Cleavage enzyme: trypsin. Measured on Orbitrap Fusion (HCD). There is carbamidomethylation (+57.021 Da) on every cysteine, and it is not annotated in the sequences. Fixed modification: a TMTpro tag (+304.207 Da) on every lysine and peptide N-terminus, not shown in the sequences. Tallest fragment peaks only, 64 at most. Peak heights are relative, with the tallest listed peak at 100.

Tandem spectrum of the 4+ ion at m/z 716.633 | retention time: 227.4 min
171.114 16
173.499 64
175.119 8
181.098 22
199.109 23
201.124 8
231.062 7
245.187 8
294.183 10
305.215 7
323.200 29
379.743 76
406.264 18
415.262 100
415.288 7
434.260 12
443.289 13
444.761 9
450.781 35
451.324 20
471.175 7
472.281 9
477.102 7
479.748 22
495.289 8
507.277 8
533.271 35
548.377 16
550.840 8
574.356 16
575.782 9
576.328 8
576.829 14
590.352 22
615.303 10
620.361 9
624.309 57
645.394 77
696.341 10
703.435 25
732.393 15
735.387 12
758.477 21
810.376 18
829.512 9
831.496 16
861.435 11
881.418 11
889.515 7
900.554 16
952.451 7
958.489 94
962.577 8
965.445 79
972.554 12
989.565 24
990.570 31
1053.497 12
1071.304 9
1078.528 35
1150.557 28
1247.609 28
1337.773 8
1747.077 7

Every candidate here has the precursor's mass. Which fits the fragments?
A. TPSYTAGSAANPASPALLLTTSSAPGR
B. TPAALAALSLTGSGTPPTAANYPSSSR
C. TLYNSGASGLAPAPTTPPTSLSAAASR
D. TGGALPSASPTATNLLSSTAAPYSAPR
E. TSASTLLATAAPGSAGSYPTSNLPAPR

Selected: B, TPAALAALSLTGSGTPPTAANYPSSSR. Matched b and y ions stand at 3 for A, 17 for B, 2 for C, 2 for D and 2 for E.

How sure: 0.99
Peak identities:
m/z 175.119: y1 +R
m/z 533.271: y5
m/z 696.341: y6 +Y
m/z 810.376: y7 +N
m/z 881.418: y8 +A
m/z 952.451: y9 +A
m/z 1053.497: y10 +T
m/z 1150.557: y11 +P
m/z 575.782: y11++
m/z 1247.609: y12 +P
m/z 624.309: y12++
m/z 406.264: b1 +T
m/z 574.356: b3 +PA
m/z 645.394: b4 +A
m/z 758.477: b5 +L
m/z 829.512: b6 +A
m/z 900.554: b7 +A
m/z 615.303: y12-H2O++
m/z 305.215: whole tag